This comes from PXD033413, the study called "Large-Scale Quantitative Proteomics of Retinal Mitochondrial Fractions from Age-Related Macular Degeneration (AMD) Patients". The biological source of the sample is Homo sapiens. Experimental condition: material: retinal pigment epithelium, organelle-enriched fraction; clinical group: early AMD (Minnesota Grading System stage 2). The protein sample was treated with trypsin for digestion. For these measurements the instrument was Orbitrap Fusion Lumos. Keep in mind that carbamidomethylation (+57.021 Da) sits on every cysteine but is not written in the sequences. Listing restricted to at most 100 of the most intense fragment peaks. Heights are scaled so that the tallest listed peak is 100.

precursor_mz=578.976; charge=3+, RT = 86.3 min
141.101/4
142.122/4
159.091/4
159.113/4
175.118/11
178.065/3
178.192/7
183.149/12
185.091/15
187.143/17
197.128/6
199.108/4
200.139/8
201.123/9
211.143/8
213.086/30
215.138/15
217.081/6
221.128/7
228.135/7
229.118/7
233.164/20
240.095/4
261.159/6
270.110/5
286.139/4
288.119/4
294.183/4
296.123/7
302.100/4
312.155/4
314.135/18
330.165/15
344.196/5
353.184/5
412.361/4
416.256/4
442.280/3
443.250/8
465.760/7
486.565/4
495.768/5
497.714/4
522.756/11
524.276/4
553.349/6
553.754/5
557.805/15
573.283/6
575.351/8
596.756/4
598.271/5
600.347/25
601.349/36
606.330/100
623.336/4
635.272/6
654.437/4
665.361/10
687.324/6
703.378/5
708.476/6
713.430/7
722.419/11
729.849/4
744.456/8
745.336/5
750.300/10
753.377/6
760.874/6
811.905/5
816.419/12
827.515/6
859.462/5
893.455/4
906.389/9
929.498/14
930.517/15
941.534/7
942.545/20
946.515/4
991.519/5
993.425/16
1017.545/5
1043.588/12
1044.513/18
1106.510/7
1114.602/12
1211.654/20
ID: PDTPIPPASHFSLSLR
Est. probability: 99%
Alternatives: -
Elemental formula: C79H123N21O23
Backbone bonds with an ion: 9 of 15
Termini: one end was not made by the enzyme
Stretches of unproven order: P1-D2, P4-I5, S9-H10, S12-L15
Marked peaks:
  175.118 y1
  185.091 a2
  213.086 b2
  286.139 a3
  296.123 b3-18
  314.135 b3
  353.184 internal PPAS
  524.276 b5
  557.805 y10^2
  575.351 y5
  606.330 y11^2
  722.419 y6
  946.515 y8
  1017.545 y9
  1114.602 y10
  1211.654 y11